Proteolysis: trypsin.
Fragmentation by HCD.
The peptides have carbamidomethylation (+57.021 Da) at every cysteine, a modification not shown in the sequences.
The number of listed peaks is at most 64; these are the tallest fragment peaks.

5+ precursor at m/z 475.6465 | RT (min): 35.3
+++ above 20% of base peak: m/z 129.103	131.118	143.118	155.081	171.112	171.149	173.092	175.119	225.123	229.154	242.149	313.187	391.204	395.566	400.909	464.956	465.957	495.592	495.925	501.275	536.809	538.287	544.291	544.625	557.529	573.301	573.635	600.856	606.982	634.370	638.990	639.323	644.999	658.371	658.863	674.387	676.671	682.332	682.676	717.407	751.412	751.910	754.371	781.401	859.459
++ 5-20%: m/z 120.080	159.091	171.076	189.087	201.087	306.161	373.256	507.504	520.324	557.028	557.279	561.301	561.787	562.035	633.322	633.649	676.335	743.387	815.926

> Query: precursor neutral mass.
Neutral mass: 2373.196 Da; formula: (m/z − 1.00728) × 5.

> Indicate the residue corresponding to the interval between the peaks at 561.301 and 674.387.
Gap: 113.086 | Match: leucine or isoleucine (L/I) | Residue mass: 113.084

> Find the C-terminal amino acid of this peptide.
K, lysine.

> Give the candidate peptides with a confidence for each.
LQAENTSEWDKREILEREK
Assignment confidence: confident

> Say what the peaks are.
| m/z | ion |
|---|---|
| 129.103 | y1-H2O |
| 159.091 | immonium W |
| 225.123 | b2-NH3 |
| 242.149 | b2 |
| 313.187 | b3 |
| 400.909 | y9+++ |
| 501.275 | y11+++ |
| 536.809 | y8++ |
| 544.291 | y12+++ |
| 544.625 | y12+++ isotope |
| 561.301 | y4 |
| 573.301 | y13+++ |
| 573.635 | y13+++ isotope |
| 600.856 | y9++ |
| 606.982 | y14+++ |
| 644.999 | y15+++ |
| 658.371 | y10++ |
| 674.387 | y5 |
| 751.412 | y11++ |
| 751.910 | y11++ isotope |
| 754.371 | y18+++ |
| 815.926 | y12++ |
| 859.459 | y13++ |

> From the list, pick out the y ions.
y4, y5, y8, y9, y10, y11, y12, y13, y14, y15 and y18.

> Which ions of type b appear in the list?
b2 and b3.

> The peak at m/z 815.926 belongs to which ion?
That's y12++ at m/z 815.926, in other words the last 12 residues (EWDKREILEREK), charge 2+.